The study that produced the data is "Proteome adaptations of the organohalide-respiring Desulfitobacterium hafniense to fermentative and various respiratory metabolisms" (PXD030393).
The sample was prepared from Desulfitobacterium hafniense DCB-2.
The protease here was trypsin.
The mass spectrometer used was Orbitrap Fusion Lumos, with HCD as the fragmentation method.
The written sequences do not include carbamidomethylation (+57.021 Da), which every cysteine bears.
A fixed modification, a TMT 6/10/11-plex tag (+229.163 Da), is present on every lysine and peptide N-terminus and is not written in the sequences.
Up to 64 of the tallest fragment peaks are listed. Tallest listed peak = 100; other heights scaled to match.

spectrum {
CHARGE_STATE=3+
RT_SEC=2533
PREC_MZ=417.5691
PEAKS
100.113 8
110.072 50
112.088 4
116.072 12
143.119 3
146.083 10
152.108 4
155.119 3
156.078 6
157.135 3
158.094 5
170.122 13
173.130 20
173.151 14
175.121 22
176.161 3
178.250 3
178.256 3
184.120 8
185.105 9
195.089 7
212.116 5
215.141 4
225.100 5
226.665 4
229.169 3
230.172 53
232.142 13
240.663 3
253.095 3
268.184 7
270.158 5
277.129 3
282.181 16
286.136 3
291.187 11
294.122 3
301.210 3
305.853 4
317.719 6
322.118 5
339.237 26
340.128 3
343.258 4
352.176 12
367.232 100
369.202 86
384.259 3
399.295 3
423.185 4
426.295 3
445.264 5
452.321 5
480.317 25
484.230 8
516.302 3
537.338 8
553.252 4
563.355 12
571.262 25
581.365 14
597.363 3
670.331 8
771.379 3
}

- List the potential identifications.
  HLTVSN[+0.9840]HGR
Estimated probability: 99%

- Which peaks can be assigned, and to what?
  110.072,H immonium
112.088,R-NH3 immonium
158.094,y1-NH3
175.121,y1
184.120,b1^2+
185.105,y3^2+
195.089,internal-HG
215.141,internal-LT
225.100,internal-N[+0.9840]H-CO
230.172,tag ion
232.142,y2
240.663,b2^2+
253.095,internal-N[+0.9840]H
277.129,y5-H2O^2+
282.181,b3-H2O^2+
286.136,y5^2+
291.187,b3^2+
322.118,internal-SN[+0.9840]H-H2O
339.237,a1
340.128,internal-SN[+0.9840]H
352.176,y3-NH3
367.232,b1
369.202,y3
452.321,a2
480.317,b2
484.230,y4
553.252,y5-H2O
563.355,b3-H2O
571.262,y5
581.365,b3
670.331,y6
771.379,y7